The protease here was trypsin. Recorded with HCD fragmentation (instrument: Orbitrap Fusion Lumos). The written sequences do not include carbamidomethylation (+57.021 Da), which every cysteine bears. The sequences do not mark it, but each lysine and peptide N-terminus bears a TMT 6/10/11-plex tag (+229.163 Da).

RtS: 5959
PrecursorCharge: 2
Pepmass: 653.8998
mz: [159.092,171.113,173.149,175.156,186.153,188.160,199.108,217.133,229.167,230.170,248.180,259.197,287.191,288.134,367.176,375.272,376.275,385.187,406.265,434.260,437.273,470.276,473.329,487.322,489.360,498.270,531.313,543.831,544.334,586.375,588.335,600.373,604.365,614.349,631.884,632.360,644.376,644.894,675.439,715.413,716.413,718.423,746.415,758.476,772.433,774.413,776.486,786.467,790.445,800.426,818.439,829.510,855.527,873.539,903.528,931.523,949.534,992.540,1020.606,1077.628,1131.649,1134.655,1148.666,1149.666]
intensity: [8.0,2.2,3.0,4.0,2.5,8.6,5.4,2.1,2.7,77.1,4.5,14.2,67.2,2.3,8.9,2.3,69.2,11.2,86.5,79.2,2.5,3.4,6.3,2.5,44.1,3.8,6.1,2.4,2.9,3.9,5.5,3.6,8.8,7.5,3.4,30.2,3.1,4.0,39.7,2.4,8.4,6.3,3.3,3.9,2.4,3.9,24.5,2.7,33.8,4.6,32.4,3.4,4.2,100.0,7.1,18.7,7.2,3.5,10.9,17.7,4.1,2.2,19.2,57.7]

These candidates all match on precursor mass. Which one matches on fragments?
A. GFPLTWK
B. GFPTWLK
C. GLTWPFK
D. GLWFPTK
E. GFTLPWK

The answer is B, GFPTWLK. Match counts for b and y ions: 9 for A, 13 for B, 4 for C, 4 for D and 7 for E.

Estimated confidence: 0.99
Fragment assignments: 376.275 = y1 | 489.360 = y2 | 675.439 = y3 | 776.486 = y4 | 873.539 = y5 | 437.273 = y5^2 | 1020.606 = y6 | 287.191 = b1 | 434.260 = b2 | 531.313 = b3 | 632.360 = b4 | 818.439 = b5 | 931.523 = b6 | 758.476 = y4-H2O | 855.527 = y5-H2O | 614.349 = b4-H2O | 800.426 = b5-H2O | 259.197 = a1 | 406.265 = a2 | 604.365 = a4 | 790.445 = a5 | 903.528 = a6 | 644.894 = parent-H2O^2 | 171.113 = int. PT-CO | 199.108 = int. PT | 288.134 = int. TW | 367.176 = int. PTW-H2O | 385.187 = int. PTW | 498.270 = int. PTWL | 159.092 = Imm-W | 230.170 = tag ion